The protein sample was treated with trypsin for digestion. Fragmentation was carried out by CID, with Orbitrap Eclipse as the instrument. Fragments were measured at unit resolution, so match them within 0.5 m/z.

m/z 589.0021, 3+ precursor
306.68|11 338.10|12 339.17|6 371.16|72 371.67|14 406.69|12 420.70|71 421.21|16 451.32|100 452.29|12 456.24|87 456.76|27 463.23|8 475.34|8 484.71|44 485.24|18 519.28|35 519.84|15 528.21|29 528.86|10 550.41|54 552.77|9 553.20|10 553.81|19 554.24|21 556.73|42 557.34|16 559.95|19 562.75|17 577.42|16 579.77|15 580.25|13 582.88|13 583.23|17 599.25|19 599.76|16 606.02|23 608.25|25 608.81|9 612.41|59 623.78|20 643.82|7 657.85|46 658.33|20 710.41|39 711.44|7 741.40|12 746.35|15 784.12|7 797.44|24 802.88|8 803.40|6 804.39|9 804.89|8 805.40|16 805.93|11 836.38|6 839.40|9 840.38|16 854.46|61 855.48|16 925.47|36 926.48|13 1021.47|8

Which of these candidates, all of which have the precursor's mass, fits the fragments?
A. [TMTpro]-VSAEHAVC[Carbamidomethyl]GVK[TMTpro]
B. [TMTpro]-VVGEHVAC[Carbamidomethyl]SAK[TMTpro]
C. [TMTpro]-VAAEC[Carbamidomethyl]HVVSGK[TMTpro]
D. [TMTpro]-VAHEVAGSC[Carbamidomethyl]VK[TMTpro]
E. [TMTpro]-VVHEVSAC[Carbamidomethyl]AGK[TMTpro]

D; [TMTpro]-VAHEVAGSC[Carbamidomethyl]VK[TMTpro]. Matched b and y ions stand at 6 for A, 7 for B, 3 for C, 20 for D and 3 for E.

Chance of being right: 99%
Peaks accounted for:
ion	m/z
y1	451.32
y2	550.41
y3	710.41
y4	797.44
y5	854.46
y6	925.47
y6^2+	463.23
y8^2+	577.42
b2	475.34
b3	612.41
b3^2+	306.68
b4	741.40
b4^2+	371.16
b5^2+	420.70
b6^2+	456.24
b7^2+	484.71
b8^2+	528.21
b9^2+	608.25
b10^2+	657.85
y5-18	836.38
b8-18^2+	519.28
b9-18^2+	599.25
parent-18^3+	583.23
y1 isotope	452.29
y3 isotope	711.44
y5 isotope	855.48
y6 isotope	926.48